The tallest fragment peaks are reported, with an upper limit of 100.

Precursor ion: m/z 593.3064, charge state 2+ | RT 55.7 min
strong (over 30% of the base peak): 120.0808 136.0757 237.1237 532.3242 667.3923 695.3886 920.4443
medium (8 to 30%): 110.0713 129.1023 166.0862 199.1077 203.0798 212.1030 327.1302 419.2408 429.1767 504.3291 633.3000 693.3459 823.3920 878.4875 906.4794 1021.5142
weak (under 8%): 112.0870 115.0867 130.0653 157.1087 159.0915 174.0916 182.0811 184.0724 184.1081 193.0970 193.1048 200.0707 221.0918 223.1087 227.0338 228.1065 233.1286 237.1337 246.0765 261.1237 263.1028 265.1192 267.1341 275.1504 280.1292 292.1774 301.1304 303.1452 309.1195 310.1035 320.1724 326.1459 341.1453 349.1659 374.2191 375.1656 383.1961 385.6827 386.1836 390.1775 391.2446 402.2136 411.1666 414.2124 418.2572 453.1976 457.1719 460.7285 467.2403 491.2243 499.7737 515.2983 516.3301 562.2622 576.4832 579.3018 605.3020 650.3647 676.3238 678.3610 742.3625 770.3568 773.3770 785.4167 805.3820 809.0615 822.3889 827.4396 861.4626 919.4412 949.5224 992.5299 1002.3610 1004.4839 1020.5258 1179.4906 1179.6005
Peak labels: y1+ +F = 166.0862, y2+ +N = 280.1292, y4+ +PN = 491.2243, b2+ +RY = 320.1724, b3+ +V = 419.2408, b4+ +L = 532.3242, b5+ +Y = 695.3886, b7+ +PN = 906.4794, b8+ +N = 1020.5258, y2-NH3+ = 263.1028, b2-NH3+ = 303.1452, b3-NH3+ = 402.2136, b4-NH3+ = 515.2983, b5-NH3+ = 678.3610, a2+ = 292.1774, a3+ = 391.2446, a4+ = 504.3291, a5+ = 667.3923, a7+ = 878.4875, a8+ = 992.5299, internal PNN = 326.1459, internal YPN = 375.1656, Imm-R-NH3 = 112.0870, Imm-F = 120.0808, Imm-Y = 136.0757
Possible sequences:
1. RYVLYPNNF (99%)
Precursor mass error: +0.3 ppm
Intensity explained: 51%
Cleavages seen: 6 of 8
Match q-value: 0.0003
From protein: Beta-hexosaminidase subunit alpha (HEXA, P06865)
Location: 36-44
Protein's organism: Homo sapiens
Neutral mass: 1184.598 Da

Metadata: Taxonomy: Homo sapiens. Take into account that no protease digestion was applied to these peptides. Instrument: orbitrap.